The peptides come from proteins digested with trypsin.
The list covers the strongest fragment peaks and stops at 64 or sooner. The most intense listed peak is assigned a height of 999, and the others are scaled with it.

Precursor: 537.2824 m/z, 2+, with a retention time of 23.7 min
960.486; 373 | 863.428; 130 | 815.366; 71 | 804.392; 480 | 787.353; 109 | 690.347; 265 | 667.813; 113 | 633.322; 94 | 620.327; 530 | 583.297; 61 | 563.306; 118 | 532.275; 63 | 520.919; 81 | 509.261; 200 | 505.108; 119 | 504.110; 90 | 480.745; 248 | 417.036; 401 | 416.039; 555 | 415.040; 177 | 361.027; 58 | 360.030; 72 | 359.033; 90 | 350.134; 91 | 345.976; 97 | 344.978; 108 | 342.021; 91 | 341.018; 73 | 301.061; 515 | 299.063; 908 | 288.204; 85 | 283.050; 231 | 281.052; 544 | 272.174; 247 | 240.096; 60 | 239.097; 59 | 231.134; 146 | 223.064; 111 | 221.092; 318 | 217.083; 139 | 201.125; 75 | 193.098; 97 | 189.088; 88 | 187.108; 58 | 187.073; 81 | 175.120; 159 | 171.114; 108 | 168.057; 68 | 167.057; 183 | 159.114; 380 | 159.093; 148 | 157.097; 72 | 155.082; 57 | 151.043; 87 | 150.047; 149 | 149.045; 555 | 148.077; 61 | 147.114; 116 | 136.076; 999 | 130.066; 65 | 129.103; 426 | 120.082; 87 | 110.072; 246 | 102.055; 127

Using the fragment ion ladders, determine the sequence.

The precursor sits at m/z 537.2824 with charge 2+, so the neutral mass is 1072.550 Da.

y series, reading in from the C-terminus, initial value water plus a proton (19.018):
y1 175.120: +156.102 = R
y2 288.204: +113.084 = L/I
y4 532.275: +244.071 = perhaps D + E, or M(+15.99) + P (order unknown)
y5 633.322: +101.047 = T
y6 690.347: +57.025 = G
y7 804.392: +114.045 = N
y? 960.486: +156.094 = perhaps R, or G + V (order unknown)
Spacing between the final y ion and MH+: 113.07 = L/I

Partial sequence: L[156.094]NGT[244.071]LR. L is written for L/I.

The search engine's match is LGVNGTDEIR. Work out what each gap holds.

156.094 = GV (calculated 156.090)
244.071 = DE (calculated 244.070)
The peptide's calculated mass is 1072.551 Da.

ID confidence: 99%
Assignments: 175.120 [y1] | 288.204 [y2] | 532.275 [y4] | 633.322 [y5] | 690.347 [y6] | 804.392 [y7] | 960.486 [y9] | 480.745 [y9²⁺] | 171.114 [b2] | 787.353 [y7-NH3] | 102.055 [Imm-E]